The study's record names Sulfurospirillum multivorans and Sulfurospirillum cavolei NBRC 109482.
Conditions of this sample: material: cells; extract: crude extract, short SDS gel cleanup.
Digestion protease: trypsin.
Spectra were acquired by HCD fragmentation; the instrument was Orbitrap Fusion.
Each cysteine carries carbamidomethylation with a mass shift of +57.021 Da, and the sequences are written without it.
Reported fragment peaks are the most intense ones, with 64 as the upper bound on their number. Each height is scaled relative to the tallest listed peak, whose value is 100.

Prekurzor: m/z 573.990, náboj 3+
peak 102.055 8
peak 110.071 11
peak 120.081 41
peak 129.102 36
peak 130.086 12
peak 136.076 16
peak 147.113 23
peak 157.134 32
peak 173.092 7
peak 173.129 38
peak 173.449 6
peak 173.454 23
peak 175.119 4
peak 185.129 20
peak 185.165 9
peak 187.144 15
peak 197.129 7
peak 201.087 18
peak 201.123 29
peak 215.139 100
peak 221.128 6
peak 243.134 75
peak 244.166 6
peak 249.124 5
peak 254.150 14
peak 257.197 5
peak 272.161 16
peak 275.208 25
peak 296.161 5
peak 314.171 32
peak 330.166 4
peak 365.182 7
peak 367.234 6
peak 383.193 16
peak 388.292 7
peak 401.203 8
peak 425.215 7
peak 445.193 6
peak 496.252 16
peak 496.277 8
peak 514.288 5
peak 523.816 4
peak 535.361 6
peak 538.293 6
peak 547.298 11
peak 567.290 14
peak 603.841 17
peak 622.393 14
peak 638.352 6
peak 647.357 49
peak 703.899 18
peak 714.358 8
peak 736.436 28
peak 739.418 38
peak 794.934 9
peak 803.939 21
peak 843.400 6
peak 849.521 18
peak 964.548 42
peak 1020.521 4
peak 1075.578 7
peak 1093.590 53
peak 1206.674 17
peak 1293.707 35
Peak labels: 102.055 imm. E | 120.081 imm. F | 129.102 y1-H2O | 130.086 y1-NH3 | 147.113 y1 | 157.134 internal AL-CO | 173.092 internal EA-CO | 173.129 internal LS-CO | 185.129 internal AL | 201.087 internal EA | 201.123 internal LS | 215.139 a2 | 243.134 b2 | 254.150 internal ALS-H2O | 257.197 y2-H2O | 272.161 internal ALS | 275.208 y2 | 296.161 b3-H2O | 314.171 b3 | 330.166 internal SLE | 388.292 y3 | 401.203 internal EALS | 445.193 internal SLED | 496.277 b5-H2O | 514.288 b5 | 535.361 y4 | 538.293 y9-H2O++ | 547.298 y9++ | 603.841 y10++ | 622.393 y5 | 638.352 y11-H2O++ | 647.357 y11++ | 703.899 y12++ | 736.436 y6 | 739.418 y13++ | 794.934 y14-H2O++ | 803.939 y14++ | 849.521 y7 | 964.548 y8 | 1075.578 y9-H2O | 1093.590 y9 | 1206.674 y10 | 1293.707 y11
Leading candidate: IEALSLEDLNSFIKK - 99%
Theoretical neutral mass: 1718.9455 Da
Explained intensity: 83%
Further peaks fit a co-eluting peptide: TFAQSTLEEFAAYSR (3+, m/z 574.28): 175.119 y1 | 249.124 b2 | 425.215 y3 | 496.252 y4 | 567.290 y5 | 714.358 y6 | 843.400 y7